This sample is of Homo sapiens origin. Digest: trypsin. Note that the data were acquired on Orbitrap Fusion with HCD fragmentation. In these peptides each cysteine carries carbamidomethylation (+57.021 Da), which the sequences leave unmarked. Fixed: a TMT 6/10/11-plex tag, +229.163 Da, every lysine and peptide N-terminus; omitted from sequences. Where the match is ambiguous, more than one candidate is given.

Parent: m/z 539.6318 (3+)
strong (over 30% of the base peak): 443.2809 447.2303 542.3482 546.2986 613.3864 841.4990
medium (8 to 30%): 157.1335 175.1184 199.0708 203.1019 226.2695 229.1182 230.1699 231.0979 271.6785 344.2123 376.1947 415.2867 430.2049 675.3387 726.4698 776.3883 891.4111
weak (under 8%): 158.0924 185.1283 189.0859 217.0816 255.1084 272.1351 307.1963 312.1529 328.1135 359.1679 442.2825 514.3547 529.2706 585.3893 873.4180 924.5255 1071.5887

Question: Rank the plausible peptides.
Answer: NVVALDTEVASNR 99%

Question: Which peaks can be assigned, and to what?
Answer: 157.1335 is int AL-28, 158.0924 is y1-17, 175.1184 is y1, 185.1283 is int AL, 189.0859 is int DT-28, 199.0708 is int DT-18, 203.1019 is int TE-28, 217.0816 is int DT, 229.1182 is int LD, 230.1699 is cleaved tag, 231.0979 is int TE, 272.1351 is y2-17, 344.2123 is b1, 359.1679 is y3-17, 376.1947 is y3, 415.2867 is a2, 430.2049 is y4-17, 443.2809 is b2, 447.2303 is y4, 514.3547 is a3, 529.2706 is y5-17, 542.3482 is b3, 546.2986 is y5, 585.3893 is a4, 613.3864 is b4, 675.3387 is y6, 726.4698 is b5, 776.3883 is y7, 841.4990 is b6, 891.4111 is y8, 924.5255 is b7-18, 1071.5887 is b8